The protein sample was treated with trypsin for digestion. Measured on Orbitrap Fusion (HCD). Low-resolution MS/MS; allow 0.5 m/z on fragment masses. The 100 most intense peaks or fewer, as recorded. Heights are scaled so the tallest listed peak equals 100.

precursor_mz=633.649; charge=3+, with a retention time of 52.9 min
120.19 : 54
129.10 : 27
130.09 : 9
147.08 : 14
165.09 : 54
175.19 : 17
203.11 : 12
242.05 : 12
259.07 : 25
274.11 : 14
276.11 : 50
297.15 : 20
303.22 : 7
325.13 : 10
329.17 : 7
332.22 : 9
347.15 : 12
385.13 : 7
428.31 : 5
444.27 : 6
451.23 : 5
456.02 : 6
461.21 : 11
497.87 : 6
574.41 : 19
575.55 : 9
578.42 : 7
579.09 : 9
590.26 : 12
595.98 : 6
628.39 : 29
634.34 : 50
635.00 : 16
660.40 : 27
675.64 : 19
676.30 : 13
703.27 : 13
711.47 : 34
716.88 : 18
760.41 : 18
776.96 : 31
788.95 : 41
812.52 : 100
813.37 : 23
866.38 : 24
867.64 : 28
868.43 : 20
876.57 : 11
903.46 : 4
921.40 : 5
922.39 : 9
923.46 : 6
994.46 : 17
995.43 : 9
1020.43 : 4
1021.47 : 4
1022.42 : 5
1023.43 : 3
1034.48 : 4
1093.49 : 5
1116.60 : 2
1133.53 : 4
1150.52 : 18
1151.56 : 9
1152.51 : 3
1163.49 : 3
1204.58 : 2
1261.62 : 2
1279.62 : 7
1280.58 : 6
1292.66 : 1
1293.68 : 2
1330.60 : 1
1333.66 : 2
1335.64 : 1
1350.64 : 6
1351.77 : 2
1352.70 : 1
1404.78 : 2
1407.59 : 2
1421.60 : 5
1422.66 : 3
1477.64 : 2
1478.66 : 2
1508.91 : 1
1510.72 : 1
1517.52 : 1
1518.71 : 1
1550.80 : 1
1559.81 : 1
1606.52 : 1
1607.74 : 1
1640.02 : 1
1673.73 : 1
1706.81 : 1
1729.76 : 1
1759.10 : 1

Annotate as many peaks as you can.
147.08 y1 +K, 332.22 y3 +NA, 461.21 y4 +E, 590.26 y5 +E, 703.27 y6 +L, 866.38 y7 +Y, 994.46 y8 +K, 497.87 y8^2, 1093.49 y9 +V, 1150.52 y10 +G, 1279.62 y11 +E, 1350.64 y12 +A, 675.64 y12^2, 451.23 y12^3, 711.47 y13^2 +A, 776.96 y14^2 +M, 812.52 y15^2 +A, 876.57 y16^2 +Q, 276.11 b2 +FQ, 347.15 b3 +A, 129.10 y1-H2O, 1133.53 y10-NH3, 259.07 b2-NH3, 329.17 b3-H2O, 120.19 immonium F, 995.43 y8 M+1, 1151.56 y10 M+1, 1280.58 y11 M+1, 1351.77 y12 M+1

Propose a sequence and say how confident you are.
- FQAMAAEGVKYLEENAK (confidence 99%)

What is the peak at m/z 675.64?
m/z 675.64: y12^2, the last 12 residues (AEGVKYLEENAK), charge 2+.